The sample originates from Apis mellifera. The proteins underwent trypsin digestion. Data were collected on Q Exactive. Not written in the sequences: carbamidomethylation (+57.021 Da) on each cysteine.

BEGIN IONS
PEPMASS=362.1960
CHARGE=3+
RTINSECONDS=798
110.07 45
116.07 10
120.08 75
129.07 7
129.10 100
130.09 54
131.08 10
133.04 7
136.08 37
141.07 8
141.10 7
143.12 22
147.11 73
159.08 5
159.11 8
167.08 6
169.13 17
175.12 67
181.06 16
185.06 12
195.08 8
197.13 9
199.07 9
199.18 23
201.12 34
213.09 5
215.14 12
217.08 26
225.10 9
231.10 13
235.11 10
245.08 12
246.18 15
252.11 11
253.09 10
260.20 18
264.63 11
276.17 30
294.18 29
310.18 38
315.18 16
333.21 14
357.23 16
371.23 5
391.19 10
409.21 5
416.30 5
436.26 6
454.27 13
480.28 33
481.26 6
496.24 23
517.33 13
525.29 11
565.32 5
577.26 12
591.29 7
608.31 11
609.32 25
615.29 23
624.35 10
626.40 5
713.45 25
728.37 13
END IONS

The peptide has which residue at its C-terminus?
R (arginine).

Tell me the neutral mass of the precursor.
1083.566 Da, which is the difference m/z − 1.00728 multiplied by 3.

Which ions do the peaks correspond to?
y1+ 175.12; imm. H 110.07; y2+ 276.17; y5+ 615.29; y6+ 728.37; y4++ 264.63; y3+ 391.19

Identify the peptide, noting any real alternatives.
KDILSHDTR - 99%

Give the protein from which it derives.
NADH-cytochrome b5 reductase (413189, A0A7M7R6H5), residues 62 to 70.

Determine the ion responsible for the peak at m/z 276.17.
At m/z 276.17 the ion is y2+, which denotes the last 2 residues (TR), charge 1+.